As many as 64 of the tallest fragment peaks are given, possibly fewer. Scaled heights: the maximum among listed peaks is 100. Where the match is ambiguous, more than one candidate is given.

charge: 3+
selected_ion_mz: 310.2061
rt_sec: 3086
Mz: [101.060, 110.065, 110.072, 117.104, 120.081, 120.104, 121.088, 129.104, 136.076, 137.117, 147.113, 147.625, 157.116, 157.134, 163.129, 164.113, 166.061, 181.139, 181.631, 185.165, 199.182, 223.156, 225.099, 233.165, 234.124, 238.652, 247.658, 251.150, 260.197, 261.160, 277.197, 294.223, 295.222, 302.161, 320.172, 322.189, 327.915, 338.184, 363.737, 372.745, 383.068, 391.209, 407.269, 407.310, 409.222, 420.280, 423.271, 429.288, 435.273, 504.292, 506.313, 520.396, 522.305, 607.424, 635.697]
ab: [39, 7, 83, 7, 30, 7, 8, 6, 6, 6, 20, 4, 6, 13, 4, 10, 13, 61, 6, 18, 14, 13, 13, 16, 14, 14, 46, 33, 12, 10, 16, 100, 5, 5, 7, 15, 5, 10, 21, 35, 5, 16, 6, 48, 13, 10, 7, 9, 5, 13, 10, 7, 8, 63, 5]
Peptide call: ALHSLLLR[+6.0201]
Confidence: confident, 99%
Calculated monoisotopic mass: 927.5961 Da; Intensity explained: 63%; From protein: Platelet-activating factor acetylhydrolase IB subunit alpha1 (PAFAH1B3, Q15102); Position in protein: 207-214; Species: Homo sapiens
Marked peaks: 110.072 Imm-H, 157.134 a2, 163.129 y1-H2O, 164.113 y1-NH3, 181.139 y1, 223.156 internal LH-CO, 225.099 internal HS, 251.150 internal LH, 277.197 y2-NH3, 294.223 y2, 320.172 internal LHS-H2O, 322.189 b3, 338.184 internal LHS, 363.737 y6-H2O^2, 372.745 y6^2, 391.209 b4-H2O, 407.310 y3, 409.222 b4, 420.280 y7-H2O^2, 429.288 y7^2, 504.292 b5-H2O, 520.396 y4, 522.305 b5, 607.424 y5

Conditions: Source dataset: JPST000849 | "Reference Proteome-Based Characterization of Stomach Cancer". Sample origin: Homo sapiens. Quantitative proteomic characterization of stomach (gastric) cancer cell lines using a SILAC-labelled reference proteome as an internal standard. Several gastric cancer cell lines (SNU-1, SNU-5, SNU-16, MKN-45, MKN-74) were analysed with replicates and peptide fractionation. Sample details: strain: SNU-1; material: cells; health: stomach cancer; fraction: fraction 7. Digestion: trypsin. Acquisition details: instrument Q Exactive, fragmentation HCD.